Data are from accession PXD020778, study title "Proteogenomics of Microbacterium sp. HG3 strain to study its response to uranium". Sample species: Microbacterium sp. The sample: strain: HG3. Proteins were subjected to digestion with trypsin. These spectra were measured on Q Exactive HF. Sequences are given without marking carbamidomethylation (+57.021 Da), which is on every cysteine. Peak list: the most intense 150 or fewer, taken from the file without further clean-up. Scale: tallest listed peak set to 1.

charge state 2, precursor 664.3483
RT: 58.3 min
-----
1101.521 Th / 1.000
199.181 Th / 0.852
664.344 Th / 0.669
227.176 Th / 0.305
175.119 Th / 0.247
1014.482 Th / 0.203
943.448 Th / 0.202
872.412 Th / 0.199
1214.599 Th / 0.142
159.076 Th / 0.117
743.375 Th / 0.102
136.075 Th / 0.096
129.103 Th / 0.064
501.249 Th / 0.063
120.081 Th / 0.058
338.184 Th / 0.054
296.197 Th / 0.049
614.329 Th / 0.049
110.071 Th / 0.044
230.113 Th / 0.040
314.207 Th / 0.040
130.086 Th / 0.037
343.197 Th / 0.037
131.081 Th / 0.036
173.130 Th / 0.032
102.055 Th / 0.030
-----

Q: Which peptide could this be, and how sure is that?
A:
- ILSAAEELYYR	99%

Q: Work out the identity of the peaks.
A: y9 at 1101.521, a2 at 199.181, prec^2 at 664.344, b2 at 227.176, y1 at 175.119, y8 at 1014.482, y7 at 943.448, y6 at 872.412, y10 at 1214.599, int SA at 159.076, y5 at 743.375, Y immonium at 136.075, y3 at 501.249, y2 at 338.184, b3-18 at 296.197, y4 at 614.329, int SAA at 230.113, b3 at 314.207, int LSAA at 343.197, int SA-28 at 131.081, E immonium at 102.055

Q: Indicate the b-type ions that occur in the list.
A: b2 and b3.

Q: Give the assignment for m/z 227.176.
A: m/z 227.176 = b2; the first 2 residues (IL), charge 1+.